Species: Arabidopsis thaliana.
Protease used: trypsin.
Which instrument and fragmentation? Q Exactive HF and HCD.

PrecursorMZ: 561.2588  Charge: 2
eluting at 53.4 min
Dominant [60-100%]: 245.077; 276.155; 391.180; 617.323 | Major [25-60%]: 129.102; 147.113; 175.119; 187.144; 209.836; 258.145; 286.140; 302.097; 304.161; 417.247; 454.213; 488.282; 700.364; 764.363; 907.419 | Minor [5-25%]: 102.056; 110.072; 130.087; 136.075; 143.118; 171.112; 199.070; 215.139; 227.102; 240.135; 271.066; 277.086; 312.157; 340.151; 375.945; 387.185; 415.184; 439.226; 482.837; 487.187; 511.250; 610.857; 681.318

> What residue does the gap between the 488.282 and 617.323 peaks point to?
Peak-to-peak difference 129.041; matches glutamate (E), residue mass 129.043.

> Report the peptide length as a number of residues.
9 amino acid residues.

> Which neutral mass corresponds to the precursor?
1120.503 Da. Working: subtract the proton mass 1.00728 from the m/z, then multiply by 2.

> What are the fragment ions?
y1 +R (175.119), y2 +E (304.161), y3 +I (417.247), y4 +A (488.282), y5 +E (617.323), y6 +M[Oxidation] (764.363), y7^2+ +I (439.226), b2 +ED (245.077), y6-64 (700.364), b3-18 (340.151), b4-18 (487.187), a1 (102.056)

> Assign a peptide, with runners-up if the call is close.
EDIM[Oxidation]EAIER
Estimated probability: 99%

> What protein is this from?
Probable inactive ATP-dependent zinc metalloprotease FTSHI 3, chloroplastic (FTSHI3, Q9M895), residues 564 to 572 (shared; other genes: 1).